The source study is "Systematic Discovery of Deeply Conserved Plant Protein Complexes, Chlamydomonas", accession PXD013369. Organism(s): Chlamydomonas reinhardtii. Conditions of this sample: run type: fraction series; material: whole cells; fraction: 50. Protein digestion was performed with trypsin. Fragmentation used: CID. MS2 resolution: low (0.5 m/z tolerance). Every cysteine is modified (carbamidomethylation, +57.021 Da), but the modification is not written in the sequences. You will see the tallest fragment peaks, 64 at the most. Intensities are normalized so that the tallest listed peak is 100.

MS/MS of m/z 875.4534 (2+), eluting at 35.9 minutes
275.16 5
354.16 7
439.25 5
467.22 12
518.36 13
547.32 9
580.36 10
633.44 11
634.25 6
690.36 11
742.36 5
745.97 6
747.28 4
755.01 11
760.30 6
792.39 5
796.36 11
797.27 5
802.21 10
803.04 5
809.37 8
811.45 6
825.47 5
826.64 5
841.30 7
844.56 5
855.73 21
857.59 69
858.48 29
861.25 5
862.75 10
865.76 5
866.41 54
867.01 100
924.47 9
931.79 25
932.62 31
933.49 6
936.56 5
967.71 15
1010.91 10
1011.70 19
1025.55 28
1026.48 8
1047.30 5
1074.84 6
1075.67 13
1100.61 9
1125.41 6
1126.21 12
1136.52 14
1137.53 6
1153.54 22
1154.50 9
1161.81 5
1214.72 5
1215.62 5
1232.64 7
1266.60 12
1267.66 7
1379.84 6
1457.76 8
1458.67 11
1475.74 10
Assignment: QLELLQTQYDQDKK
Assignment confidence: very strong
Close rivals: n/a
Formula: C76H124N20O27; Calculated monoisotopic mass: 1748.8945 Da; Error: -1.3 ppm; Matched intensity: 43%; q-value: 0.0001; Measured neutral mass: 1748.892 Da; Stretches of unproven order: Q11-D12
Peak identities: {"prec-H2O²⁺": 866.41, "y_8": 1025.55, "y_9": 1153.54, "y_9-NH3": 1136.52, "y_4": 518.36, "y_10": 1266.60, "b_4-NH3": 467.22, "y_12²⁺": 755.01, "b_12-NH3": 1458.67, "y_5": 633.44, "y_11²⁺": 690.36, "y_6": 796.36, "b_12": 1475.74, "b_5-NH3": 580.36, "y_7": 924.47, "b_9-NH3": 1100.61, "y_9+i": 1154.50, "y_8+i": 1026.48, "b_12-H2O": 1457.76, "y_10+i": 1267.66, "b_10": 1232.64, "b_3-NH3": 354.16, "y_12-H2O²⁺": 745.97, "y_5+i": 634.25, "y_9-NH3+i": 1137.53, "y_11": 1379.84, "y_13²⁺": 811.45, "y_2": 275.16, "y_6+i": 797.27, "b_10-H2O": 1214.72, "b_8-H2O": 936.56, "b_7": 826.64}